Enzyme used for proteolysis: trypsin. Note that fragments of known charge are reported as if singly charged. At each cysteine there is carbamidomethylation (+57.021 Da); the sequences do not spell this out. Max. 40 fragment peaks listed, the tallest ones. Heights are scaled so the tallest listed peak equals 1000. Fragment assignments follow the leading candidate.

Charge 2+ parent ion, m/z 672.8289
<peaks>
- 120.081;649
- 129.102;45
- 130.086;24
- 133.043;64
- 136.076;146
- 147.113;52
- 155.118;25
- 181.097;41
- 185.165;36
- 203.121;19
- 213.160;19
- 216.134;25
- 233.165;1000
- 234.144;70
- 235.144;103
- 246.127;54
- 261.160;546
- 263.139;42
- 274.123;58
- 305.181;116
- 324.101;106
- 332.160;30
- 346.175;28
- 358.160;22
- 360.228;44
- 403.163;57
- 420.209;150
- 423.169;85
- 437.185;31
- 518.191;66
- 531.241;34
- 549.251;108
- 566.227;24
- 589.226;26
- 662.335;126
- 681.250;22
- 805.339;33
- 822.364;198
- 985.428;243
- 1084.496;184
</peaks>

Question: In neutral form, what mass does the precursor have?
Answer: It is 1343.643 Da, since (m/z − 1.00728) × 2 gives that value.

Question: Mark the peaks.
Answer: y1 at 147.11, y2 at 234.14, y3 at 305.18, y4 at 420.21, y5 at 549.25, y6 at 662.34, y7 at 822.36, y8 at 985.43, y9 at 1084.50, b2 at 261.16, b3 at 360.23, y1-H2O at 129.10, y1-NH3 at 130.09, y2-H2O at 216.13, y5-H2O at 531.24, y7-NH3 at 805.34, a2 at 233.17, int IV-CO at 185.17, int IV at 213.16, int VY-CO at 235.14, int CL-CO at 246.13, int VY at 263.14, int CL at 274.12, int YC at 324.10, int LED at 358.16, int CLE at 403.16, int VYC at 423.17, int YCL at 437.19, int CLED at 518.19, int YCLE at 566.23, immonium F at 120.08, immonium C(cam) at 133.04, immonium Y at 136.08

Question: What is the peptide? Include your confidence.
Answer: FIVYCLEDASK (almost certain)

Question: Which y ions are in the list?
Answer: y1, y2, y3, y4, y5, y6, y7, y8 and y9.

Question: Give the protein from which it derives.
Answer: SFRICE_007636 (LOC118263421, A0A2H1V2F7, Spodoptera frugiperda), residues 118 to 128 (shared; other genes: 1).

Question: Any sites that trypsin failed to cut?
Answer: No site was missed.

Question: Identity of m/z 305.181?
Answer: m/z 305.181 is due to y3, that is, the last 3 residues (ASK), charge 1+.